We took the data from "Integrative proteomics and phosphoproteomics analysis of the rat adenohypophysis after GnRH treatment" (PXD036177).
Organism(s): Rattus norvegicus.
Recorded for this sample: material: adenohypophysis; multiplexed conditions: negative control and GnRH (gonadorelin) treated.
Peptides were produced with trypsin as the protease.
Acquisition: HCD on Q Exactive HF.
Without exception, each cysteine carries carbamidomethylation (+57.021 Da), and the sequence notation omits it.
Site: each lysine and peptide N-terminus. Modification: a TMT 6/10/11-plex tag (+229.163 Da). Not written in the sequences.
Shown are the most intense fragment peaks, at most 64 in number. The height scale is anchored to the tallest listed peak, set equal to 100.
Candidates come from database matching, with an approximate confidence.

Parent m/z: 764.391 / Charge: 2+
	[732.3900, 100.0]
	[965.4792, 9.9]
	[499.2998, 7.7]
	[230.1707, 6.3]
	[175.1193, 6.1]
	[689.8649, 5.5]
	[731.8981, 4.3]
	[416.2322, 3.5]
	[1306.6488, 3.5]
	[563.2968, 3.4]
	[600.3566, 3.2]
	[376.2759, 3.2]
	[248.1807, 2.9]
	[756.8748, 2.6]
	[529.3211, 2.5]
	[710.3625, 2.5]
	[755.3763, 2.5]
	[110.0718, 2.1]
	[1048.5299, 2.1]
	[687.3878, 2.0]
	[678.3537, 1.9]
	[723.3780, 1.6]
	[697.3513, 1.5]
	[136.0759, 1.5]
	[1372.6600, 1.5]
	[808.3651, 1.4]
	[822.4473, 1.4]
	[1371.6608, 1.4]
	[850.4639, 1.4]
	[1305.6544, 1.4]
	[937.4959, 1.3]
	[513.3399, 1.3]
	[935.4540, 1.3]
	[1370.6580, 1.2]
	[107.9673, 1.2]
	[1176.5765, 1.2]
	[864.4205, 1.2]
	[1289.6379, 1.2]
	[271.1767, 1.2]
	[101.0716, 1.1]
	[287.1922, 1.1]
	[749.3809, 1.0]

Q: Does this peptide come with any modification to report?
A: Yes. Modification entry: oxidation on M8.

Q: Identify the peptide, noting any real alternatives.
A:
- GELASYDM[Oxidation]QLR: firm

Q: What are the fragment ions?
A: 175.12 y1, 563.30 y4, 287.19 b1, 416.23 b2, 529.32 b3, 600.36 b4, 687.39 b5, 965.48 b7, 271.18 y2-NH3, 499.30 y4-CH4SO, 864.42 y7-CH4SO, 935.45 y8-CH4SO, 1176.58 b9-CH4SO, 732.39 precursor-CH4SO++, 755.38 precursor-H2O++, 101.07 immonium Q, 136.08 immonium Y, 230.17 tag ion

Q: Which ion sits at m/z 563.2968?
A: The ion y4 gives the peak at m/z 563.2968; it corresponds to the last 4 residues (MQLR), charge 1+.

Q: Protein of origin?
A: Isocitrate dehydrogenase [NAD] subunit beta, mitochondrial (Idh3B, Q68FX0), residues 123 to 133.